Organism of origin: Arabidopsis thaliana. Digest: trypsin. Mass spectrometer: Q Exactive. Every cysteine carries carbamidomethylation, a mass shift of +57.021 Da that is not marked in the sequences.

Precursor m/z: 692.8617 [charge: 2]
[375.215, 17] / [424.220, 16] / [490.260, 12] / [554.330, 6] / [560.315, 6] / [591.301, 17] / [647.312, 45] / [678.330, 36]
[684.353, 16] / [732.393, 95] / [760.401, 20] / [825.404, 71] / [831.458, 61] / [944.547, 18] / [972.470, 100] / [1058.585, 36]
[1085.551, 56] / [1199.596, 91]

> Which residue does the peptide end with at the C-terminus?
Lysine (K)

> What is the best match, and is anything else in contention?
#1 GKNLFFSTDVEK | very high, 99%

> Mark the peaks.
y4 (490.260) | y5 (591.301) | y6 (678.330) | y7 (825.404) | y8 (972.470) | y9 (1085.551) | y10 (1199.596) | b5 (560.315) | precursor-NH3++ (684.353)
Probably mixed in: AAALNIVPTSTGAAK, 2+, precursor 692.90. Ions: b6 (554.330) | y8 (732.393) | y9 (831.458) | y10 (944.547) | y11 (1058.585)